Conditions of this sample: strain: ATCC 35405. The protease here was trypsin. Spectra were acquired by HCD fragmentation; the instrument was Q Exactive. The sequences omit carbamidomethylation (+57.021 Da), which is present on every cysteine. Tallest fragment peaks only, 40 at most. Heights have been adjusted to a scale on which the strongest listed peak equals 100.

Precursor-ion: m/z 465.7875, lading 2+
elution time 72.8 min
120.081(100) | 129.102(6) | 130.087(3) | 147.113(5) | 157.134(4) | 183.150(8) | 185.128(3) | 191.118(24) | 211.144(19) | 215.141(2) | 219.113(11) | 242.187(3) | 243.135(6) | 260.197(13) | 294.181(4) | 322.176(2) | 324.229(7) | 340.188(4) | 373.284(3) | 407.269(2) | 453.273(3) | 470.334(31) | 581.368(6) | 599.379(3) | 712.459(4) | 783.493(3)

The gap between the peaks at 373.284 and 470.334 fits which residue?
With a residue mass of 97.053, proline (P) matches the gap of 97.050.

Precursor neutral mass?
Subtract 1.00728 from the m/z and multiply the result by 2: 929.560 Da.

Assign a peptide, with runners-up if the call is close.
FAIEPLLK (near certain, 99%)

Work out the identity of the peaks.
| m/z | ion |
|---|---|
| 120.081 | Imm-F |
| 129.102 | y1-H2O |
| 130.087 | y1-NH3 |
| 147.113 | y1 |
| 157.134 | internal AI-CO |
| 183.150 | internal PL-CO |
| 185.128 | internal AI |
| 191.118 | a2 |
| 211.144 | internal PL |
| 215.141 | internal IE-CO |
| 219.113 | b2 |
| 242.187 | y2-H2O |
| 243.135 | internal IE |
| 260.197 | y2 |
| 322.176 | internal IEP-H2O |
| 324.229 | internal PLL |
| 340.188 | internal IEP |
| 373.284 | y3 |
| 453.273 | internal IEPL |
| 470.334 | y4 |
| 581.368 | y5-H2O |
| 599.379 | y5 |
| 712.459 | y6 |
| 783.493 | y7 |

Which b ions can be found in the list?
b2.

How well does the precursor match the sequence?
With a calculated m/z of 465.7866, the error comes to +2.0 ppm.

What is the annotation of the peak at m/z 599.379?
The peak at m/z 599.379 is assigned to y5, which represents the last 5 residues (EPLLK), charge 1+.

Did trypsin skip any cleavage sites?
The peptide contains none.